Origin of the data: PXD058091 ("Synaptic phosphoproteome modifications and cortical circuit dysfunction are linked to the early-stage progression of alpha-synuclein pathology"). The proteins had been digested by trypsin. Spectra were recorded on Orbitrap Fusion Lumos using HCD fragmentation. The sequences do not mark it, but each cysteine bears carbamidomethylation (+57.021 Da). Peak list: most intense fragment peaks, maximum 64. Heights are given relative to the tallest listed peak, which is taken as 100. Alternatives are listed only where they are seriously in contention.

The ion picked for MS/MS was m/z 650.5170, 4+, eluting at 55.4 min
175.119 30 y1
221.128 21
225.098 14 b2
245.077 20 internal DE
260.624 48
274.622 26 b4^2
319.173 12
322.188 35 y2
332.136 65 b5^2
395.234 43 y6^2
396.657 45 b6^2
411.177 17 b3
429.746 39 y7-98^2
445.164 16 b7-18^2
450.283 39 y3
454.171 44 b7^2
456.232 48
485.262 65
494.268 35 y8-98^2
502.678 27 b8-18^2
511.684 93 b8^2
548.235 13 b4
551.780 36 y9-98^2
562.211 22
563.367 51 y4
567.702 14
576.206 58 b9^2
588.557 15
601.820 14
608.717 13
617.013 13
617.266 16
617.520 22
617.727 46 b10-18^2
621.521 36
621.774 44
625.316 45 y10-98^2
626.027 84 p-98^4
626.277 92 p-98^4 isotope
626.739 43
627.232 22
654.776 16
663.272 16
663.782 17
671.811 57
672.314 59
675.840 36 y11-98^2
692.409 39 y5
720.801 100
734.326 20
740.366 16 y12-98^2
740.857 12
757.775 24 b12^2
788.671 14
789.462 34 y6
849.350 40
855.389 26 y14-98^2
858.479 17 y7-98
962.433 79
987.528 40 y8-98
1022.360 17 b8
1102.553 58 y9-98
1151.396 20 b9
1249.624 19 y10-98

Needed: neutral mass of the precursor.
Subtract 1.00728 from the m/z and multiply the result by 4: 2598.039 Da.

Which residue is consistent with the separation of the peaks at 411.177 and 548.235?
A gap of 137.058 fits histidine (H), residue mass 137.059.

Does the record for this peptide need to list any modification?
The answer is yes: phosphorylation on S14.

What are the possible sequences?
HSWHDEDDETFDES(+79.97)PELKFR
Assignment confidence: confident
Other candidates: none found

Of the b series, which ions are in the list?
b2, b3, b4, b5, b6, b7, b8, b9 and b12.

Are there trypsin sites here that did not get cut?
Number missed: 1, directly after K18.